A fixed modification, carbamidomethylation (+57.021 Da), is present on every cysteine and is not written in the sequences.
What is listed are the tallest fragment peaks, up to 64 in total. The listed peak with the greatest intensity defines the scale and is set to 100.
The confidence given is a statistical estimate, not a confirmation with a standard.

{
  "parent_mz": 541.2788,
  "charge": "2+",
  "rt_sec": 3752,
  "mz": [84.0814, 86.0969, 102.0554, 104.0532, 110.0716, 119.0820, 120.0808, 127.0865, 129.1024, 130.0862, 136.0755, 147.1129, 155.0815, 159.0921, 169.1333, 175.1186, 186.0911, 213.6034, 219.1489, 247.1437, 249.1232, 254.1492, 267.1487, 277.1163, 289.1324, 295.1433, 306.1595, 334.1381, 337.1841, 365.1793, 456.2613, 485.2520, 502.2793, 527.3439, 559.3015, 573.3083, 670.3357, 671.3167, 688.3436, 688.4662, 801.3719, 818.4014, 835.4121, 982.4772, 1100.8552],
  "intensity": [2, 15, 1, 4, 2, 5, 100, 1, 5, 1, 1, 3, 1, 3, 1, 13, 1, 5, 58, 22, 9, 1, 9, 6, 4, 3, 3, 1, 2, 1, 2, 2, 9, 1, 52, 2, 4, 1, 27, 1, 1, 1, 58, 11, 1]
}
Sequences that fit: {"VFFEGPVMR": "very high"}
Elemental formula: C51H76N12O12S | Theoretical neutral mass: 1080.5426 Da | Precursor mass error: +0.4 ppm | Bonds covered: 7 of 8
Matched peaks: 102.0554 imm E, 104.0532 imm M, 120.0808 imm F, 127.0865 internal-GP-28, 155.0815 internal-GP, 175.1186 y1, 219.1489 a2, 247.1437 b2, 249.1232 internal-FE-28, 254.1492 internal-GPV, 267.1487 internal-FF-28, 277.1163 internal-FE, 289.1324 y2-17, 295.1433 internal-FF, 306.1595 y2, 334.1381 internal-FEG, 485.2520 y4-17, 502.2793 y4, 559.3015 y5, 670.3357 y6-18, 671.3167 y6-17, 688.3436 y6, 835.4121 y7, 982.4772 y8

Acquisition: Organism of origin: Dreissena polymorpha. Proteins were subjected to digestion with trypsin. Mass spectrometer used: Q Exactive.